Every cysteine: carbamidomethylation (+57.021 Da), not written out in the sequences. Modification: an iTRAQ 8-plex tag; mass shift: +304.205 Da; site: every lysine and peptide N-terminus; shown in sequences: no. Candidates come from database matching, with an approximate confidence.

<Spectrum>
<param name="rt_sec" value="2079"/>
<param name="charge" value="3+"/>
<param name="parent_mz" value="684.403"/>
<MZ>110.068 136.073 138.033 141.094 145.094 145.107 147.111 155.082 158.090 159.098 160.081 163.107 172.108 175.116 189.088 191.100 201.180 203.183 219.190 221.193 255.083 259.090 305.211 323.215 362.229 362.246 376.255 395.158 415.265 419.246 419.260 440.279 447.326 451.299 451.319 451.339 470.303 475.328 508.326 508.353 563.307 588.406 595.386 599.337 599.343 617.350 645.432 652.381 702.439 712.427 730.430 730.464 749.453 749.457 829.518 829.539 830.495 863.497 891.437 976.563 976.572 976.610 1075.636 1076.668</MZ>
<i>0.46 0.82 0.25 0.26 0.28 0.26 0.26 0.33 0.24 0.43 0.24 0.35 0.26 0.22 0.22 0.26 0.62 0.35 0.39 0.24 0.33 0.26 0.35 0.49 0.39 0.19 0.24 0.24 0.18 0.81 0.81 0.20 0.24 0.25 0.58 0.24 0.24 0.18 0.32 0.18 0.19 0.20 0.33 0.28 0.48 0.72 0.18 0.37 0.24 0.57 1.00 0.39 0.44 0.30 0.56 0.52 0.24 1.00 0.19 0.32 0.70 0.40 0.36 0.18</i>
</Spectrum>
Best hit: NPTIVFVLGGPGSGK, confident, 99%
Modifications: only the fixed ones
Chemical formula: C80[13C]14H155N23[15N]2O25
Calculated mass: 2050.2036 Da
Explained intensity: 34%
Bonds covered: 10 of 14
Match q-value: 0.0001
Observed mass: 2050.187 Da
Residues whose order the peaks leave open: P2-T3, G12-G14
Identified fragments: [(451.319, "y_1"), (652.381, "y_4"), (749.453, "y_5"), (863.497, "y_7"), (419.260, "b_1"), (617.350, "b_3"), (730.430, "b_4"), (829.518, "b_5"), (976.572, "b_6"), (1075.636, "b_7"), (599.343, "b_3-H2O"), (712.427, "b_4-H2O"), (305.211, "tag ion")]

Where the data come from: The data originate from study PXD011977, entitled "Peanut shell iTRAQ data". Organism of origin: Arachis hypogaea. Experimental condition: run type: fraction series; material: shell; extract: high-pH reversed-phase peptide fraction; itraq channels: mixed treatment conditions. The sample was digested using trypsin. Tandem mass spectra were obtained on TripleTOF 5600.